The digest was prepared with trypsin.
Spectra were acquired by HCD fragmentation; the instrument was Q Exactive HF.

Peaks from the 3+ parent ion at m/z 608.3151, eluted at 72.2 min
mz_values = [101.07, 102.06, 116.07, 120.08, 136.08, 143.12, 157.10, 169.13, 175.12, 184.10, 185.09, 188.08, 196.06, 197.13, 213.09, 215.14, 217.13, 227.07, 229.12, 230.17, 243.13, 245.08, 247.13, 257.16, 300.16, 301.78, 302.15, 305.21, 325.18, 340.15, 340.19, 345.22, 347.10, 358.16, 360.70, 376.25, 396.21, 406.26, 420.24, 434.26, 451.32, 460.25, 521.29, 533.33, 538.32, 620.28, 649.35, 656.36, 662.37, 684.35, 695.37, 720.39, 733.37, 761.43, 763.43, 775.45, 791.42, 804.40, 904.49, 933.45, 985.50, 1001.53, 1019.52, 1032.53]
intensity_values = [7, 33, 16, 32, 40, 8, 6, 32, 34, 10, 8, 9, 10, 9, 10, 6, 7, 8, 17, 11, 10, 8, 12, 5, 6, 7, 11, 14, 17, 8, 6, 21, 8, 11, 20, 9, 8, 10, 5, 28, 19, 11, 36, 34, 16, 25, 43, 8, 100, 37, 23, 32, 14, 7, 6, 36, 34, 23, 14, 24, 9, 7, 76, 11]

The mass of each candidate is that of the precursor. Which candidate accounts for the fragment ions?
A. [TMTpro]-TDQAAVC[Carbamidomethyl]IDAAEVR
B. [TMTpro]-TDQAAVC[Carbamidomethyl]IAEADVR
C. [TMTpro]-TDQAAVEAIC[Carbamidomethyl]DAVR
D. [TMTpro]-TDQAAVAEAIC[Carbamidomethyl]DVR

Option: C; peptide: [TMTpro]-TDQAAVEAIC[Carbamidomethyl]DAVR. The number of matched b and y ions is 8 for A, 9 for B, 12 for C and 9 for D.

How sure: 99%
Fragment annotation: 101.07 [Q immonium], 102.06 [E immonium], 175.12 [y1], 257.16 [y2-NH3], 300.16 [int AVE], 305.21 [intact tag], 345.22 [y3], 347.10 [int C[Carbamidomethyl]DA], 406.26 [b1], 460.25 [y4], 521.29 [b2], 620.28 [y5], 649.35 [b3], 720.39 [b4], 733.37 [y6], 763.43 [a5], 791.42 [b5], 804.40 [y7], 933.45 [y8], 1001.53 [b7-H2O]